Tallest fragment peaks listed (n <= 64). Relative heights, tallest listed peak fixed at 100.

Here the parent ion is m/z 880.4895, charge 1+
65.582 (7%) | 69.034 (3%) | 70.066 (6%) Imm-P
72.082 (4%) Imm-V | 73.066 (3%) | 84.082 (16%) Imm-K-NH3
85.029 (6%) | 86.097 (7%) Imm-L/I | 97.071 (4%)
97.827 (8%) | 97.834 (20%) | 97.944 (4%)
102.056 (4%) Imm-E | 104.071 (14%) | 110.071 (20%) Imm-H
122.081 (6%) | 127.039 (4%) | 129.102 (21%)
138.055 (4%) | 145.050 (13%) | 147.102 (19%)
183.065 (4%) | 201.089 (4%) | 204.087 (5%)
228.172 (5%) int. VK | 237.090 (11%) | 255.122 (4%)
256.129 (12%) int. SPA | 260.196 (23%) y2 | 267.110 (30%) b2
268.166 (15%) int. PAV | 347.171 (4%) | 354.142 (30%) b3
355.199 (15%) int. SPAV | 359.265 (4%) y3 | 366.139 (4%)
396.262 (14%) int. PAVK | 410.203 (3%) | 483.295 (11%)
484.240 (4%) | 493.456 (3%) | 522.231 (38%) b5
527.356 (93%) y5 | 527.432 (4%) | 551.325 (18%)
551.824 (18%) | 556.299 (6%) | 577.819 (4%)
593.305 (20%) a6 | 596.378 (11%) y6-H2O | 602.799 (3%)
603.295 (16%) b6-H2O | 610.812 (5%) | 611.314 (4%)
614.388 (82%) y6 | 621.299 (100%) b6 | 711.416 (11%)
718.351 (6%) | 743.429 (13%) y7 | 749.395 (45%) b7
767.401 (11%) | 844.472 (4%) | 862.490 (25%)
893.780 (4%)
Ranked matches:
- HESPAVKL - 99%
Mods: none | Intensity explained: 66% | Cleavages seen: 6 of 7 | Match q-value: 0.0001 | Source protein: Cell division cycle 7-related protein kinase (CDC7, O00311) | Position in protein: 300-307 | Observed mass: 879.482 Da

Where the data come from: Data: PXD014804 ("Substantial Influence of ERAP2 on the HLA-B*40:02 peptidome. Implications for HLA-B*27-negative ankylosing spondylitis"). The sample was obtained from Homo sapiens. Recorded for this sample: strain: HMy2.C1R transfected with HLA-B*40:02; material: B lymphoblastoid cells; extract: HLA class I-bound peptides (W6/32 immunoaffinity, acid elution). Digestion: none; peptides measured without protease treatment. Acquisition: HCD on Q Exactive.